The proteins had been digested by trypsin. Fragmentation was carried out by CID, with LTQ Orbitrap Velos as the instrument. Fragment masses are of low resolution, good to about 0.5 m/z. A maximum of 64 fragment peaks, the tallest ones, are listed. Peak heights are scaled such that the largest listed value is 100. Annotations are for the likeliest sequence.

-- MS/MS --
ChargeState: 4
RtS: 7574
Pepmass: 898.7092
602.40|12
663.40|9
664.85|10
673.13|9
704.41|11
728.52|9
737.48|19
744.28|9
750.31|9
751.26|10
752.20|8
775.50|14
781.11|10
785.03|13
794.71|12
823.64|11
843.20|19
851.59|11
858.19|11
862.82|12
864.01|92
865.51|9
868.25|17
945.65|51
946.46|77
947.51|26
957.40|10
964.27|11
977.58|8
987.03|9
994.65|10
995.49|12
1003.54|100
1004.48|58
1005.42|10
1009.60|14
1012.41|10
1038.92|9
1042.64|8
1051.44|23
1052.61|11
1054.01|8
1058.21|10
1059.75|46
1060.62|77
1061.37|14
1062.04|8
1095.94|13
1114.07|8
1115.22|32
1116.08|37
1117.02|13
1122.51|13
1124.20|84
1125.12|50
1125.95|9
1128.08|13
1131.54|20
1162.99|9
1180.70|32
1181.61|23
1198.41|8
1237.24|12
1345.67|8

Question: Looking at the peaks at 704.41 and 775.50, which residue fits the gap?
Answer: A gap of 71.09 fits alanine (A), residue mass 71.04.

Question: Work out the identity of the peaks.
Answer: 663.40 is y6 | 750.31 is y7 | 865.51 is y8 | 1012.41 is y9 | 946.46 is y17^2 | 1003.54 is y18^2 | 1124.20 is y20^2 | 1180.70 is y21^2 | 1237.24 is y22^2 | 704.41 is b6 | 775.50 is b7 | 1345.67 is b12 | 737.48 is b13^2 | 851.59 is b15^2 | 977.58 is b26^3

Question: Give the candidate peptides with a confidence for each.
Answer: NQK(+4.03)DDVAQTDLLQIDPNFGSK(+4.03)EDFDSLLQSAK(+4.03)
Confidence: near certain

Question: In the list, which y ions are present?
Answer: y6, y7, y8, y9, y17, y18, y20, y21 and y22.